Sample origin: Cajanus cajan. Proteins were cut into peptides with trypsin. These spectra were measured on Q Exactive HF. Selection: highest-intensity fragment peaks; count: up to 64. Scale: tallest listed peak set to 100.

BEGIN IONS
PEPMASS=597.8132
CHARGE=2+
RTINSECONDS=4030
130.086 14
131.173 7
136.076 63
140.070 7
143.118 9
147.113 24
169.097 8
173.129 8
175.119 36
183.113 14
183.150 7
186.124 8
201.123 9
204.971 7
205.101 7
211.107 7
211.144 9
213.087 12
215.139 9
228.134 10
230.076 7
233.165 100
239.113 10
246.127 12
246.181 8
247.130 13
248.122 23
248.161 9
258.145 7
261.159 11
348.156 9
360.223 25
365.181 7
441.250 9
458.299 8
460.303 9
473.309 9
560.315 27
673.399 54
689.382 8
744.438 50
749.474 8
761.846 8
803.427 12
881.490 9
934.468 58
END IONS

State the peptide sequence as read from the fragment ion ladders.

The neutral mass calculated from the precursor m/z 597.8132 and charge 2+ is 1193.612 Da.

y series, C-terminal residue first, counted from water plus a proton (19.018):
y1 147.113: +128.095 = K
y2 246.181: +99.068 = V
y3 360.223: +114.042 = N
y4 473.309: +113.086 = L/I
y6 689.382: +216.073 = maybe D + T, or E + S; order not shown
y7 803.427: +114.045 = N
y8 934.468: +131.041 = M
From the last y ion to the intact peptide (MH+): 260.15 = maybe F + L/I; order not shown

These steps get as far as [260.15 Da]MN[216.073 Da]LNVK, leaving the gaps open. I and L are not distinguished.

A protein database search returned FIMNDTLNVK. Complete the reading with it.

- FI: calculated 260.152, observed 260.15
- DT: calculated 216.075, observed 216.073
The whole peptide comes to 1193.611 Da, against 1193.612 measured.

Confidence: 99%
Peak labels:
y1 147.113
y2 246.181
y3 360.223
y4 473.309
y6 689.382
y7 803.427
y8 934.468
b2 261.159
y1-17 130.086
a2 233.165